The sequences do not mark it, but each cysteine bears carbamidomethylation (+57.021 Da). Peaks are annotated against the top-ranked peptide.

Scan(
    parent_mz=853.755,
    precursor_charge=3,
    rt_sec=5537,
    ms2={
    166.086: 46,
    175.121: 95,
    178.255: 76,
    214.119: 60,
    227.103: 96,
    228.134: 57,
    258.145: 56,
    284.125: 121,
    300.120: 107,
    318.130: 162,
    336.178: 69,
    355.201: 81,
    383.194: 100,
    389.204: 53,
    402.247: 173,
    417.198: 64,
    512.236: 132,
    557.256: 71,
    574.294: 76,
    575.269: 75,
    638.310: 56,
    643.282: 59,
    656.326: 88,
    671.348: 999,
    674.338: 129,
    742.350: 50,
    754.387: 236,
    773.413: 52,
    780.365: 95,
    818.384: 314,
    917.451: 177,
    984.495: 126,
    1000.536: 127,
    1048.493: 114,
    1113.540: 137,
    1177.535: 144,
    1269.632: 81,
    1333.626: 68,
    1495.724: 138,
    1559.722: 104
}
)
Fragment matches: 175.12 y1+ +R, 402.25 y3+ +NI, 574.29 y5+ +GD, 671.35 y6+ +P, 336.18 y6++, 818.38 y7+ +M[Oxidation], 917.45 y8+ +V, 1048.49 y9+ +M, 1177.54 y10+ +E, 1333.63 y12+ +GV, 1559.72 y14+ +PE, 780.37 y14++, 318.13 b3+ +TTD, 417.20 b4+ +V, 575.27 b6+ +TG, 674.34 b7+ +V, 773.41 b8+ +V, 1000.54 b10+ +NL, 754.39 y7-CH4SO+, 1113.54 y10-CH4SO+, 1269.63 y12-CH4SO+, 1495.72 y14-CH4SO+, 984.50 y18-NH3++, 300.12 b3-H2O+, 557.26 b6-H2O+, 656.33 b7-H2O+, 389.20 a4+, 214.12 int. VN, 227.10 int. PE, 228.13 int. NL, 258.15 int. VTG, 284.13 int. PEG, 383.19 int. PEGV, 512.24 int. PEGVE
Peptide: TTDVTGVVNLPEGVEMVM[Oxidation]PGDNIR
ID confidence: high
Competing matches: none
Modifications: oxidation on M18 | Formula: C107H179N29O39S2 | Calculated monoisotopic mass: 2558.2356 Da | Intensity explained: 93% | Bonds covered: 15 of 23 | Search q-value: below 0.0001 | Neutral mass: 2558.243 Da | Residues the ladder does not order: T1-D3, T5-G6, N9-L10, P11-E12, G13-V14, G20-D21, N22-I23

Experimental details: Material from Moorella thermoacetica ATCC 39073 was analysed. The sample: strain: ATCC 39073. Proteins were proteolysed with trypsin. Fragmentation was carried out by HCD, with Orbitrap Fusion Lumos as the instrument.